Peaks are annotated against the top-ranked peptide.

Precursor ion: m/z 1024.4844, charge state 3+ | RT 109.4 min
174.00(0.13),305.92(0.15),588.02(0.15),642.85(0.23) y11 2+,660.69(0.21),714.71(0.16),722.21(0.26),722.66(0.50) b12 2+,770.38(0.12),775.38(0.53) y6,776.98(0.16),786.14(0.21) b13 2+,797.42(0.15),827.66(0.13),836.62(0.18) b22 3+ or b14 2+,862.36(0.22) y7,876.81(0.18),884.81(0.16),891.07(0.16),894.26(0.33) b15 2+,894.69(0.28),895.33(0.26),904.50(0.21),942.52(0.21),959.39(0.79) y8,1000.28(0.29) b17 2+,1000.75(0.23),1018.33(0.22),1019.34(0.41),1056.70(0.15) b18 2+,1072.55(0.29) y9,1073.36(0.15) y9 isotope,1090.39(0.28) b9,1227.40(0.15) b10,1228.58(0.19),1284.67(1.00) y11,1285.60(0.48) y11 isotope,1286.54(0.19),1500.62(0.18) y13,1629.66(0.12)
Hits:
1. NEVERIEGYHTDQTDPDLPSPLFNER, 90%
Elemental formula: C132H199N37O48
Monoisotopic mass: 3070.4268 Da
Precursor error: +1.5 ppm
Bond coverage: 9 of 25
Protein match: Fructose-1,6-bisphosphatase class 1 2 (fbp2, P19911)

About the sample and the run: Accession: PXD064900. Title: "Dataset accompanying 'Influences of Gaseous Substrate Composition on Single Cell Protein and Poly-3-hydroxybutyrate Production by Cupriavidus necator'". Organism: Cupriavidus necator H16. Recorded for this sample: strain: H16 (ATCC 17699); material: cell pellet; medium: defined minimal medium DSM 55 modified. Digestion: trypsin. Mass spectrometer used: Orbitrap Fusion Lumos. Fragment m/z values are accurate only to about 0.5.